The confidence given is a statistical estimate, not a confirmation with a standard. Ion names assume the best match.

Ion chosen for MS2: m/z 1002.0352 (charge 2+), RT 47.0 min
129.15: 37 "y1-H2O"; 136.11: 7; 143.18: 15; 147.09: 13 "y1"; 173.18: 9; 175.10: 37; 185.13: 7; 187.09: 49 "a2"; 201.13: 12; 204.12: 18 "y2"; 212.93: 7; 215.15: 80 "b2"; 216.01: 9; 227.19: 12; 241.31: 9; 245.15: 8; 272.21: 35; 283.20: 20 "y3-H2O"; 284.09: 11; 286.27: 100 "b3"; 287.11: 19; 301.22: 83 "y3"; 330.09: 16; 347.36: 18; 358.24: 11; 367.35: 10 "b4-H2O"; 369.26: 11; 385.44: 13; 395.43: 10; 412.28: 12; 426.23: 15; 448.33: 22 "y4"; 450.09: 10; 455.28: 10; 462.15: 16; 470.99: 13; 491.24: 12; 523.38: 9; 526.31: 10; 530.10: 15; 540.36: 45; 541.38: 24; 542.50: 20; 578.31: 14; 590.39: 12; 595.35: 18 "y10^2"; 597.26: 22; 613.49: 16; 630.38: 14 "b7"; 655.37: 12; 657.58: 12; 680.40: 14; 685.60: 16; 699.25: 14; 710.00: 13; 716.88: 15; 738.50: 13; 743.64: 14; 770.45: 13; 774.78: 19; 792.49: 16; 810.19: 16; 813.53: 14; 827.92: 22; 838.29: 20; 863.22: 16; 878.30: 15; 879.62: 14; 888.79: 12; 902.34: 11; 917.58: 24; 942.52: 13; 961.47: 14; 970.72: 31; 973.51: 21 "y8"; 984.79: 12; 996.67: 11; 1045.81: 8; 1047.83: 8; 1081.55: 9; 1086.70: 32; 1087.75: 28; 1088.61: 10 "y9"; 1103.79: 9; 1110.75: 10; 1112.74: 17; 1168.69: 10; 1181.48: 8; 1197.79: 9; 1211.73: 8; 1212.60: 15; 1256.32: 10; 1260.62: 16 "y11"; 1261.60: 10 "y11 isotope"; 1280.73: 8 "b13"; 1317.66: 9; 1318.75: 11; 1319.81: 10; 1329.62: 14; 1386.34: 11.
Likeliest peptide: TIAVTGSIATDHLM[Oxidation]KFPGK
P(correct): 0.99
Mods: oxidation on M14 | Share of listed intensity explained: 31% | Backbone bonds with an ion: 12 of 18 | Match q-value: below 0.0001 | Source protein: Adenosine kinase (MSMEG_4270, A0R059) | Residues: 2-20

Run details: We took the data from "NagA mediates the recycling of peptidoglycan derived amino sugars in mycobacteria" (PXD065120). Organism: Mycolicibacterium smegmatis. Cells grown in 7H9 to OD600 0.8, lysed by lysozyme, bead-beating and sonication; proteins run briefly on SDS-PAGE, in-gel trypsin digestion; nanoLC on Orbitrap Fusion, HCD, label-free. Cleaved with trypsin. Spectrometer: Orbitrap Fusion. The fragment scans are low resolution (about ±0.5 m/z).